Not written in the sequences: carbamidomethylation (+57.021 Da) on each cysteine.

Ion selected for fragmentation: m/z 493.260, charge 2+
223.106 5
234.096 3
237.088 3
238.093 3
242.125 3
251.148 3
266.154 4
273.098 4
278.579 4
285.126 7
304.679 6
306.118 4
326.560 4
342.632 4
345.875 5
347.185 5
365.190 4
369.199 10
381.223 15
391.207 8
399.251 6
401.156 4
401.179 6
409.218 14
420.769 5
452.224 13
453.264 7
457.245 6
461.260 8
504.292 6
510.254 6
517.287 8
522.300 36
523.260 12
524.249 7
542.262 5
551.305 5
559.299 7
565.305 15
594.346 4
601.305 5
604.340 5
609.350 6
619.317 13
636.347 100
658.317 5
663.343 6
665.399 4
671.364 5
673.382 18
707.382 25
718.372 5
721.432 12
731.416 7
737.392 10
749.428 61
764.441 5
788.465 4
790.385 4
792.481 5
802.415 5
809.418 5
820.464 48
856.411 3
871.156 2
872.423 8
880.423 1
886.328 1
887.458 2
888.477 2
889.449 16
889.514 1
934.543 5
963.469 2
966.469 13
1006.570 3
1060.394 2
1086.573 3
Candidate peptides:
1. LASHLNLAM[+15.9949] (firm, 99%)
Explained intensity: 52%; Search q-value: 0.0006; Precursor neutral mass: 984.505 Da; Specificity: one end was not made by the enzyme
Annotated peaks:
636.35 → b6
749.43 → b7
820.46 → b8
522.30 → b5
381.22 → a4
409.22 → b4
619.32 → b6-NH3
452.22 → internal SHLN
721.43 → a7
737.39 → y7-CH4SO
461.26 → precursor-CH4SO(2+)
391.21 → b4-H2O
872.42 → y8
731.42 → b7-H2O
504.29 → b5-H2O
365.19 → internal HLN
237.09 → y2
251.15 → internal HL

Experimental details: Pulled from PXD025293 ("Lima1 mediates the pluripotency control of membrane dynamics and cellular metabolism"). Origin (species): Mus musculus. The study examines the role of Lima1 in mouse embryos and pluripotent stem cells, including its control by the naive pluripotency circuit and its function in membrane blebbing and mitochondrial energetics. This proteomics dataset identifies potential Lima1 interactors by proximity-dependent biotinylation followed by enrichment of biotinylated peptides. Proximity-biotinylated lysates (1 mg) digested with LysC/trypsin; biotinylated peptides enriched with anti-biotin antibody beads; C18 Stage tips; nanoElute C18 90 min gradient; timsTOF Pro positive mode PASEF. Experimental condition: treatment: proximity-dependent biotinylation of Lima1 interactors; extract: anti-biotin antibody enrichment of biotinylated peptides. Enzyme: trypsin. Analysis was carried out on timsTOF Pro. Peaks come from MaxQuant's processed lists, in which most multiply charged fragments are given as 1+.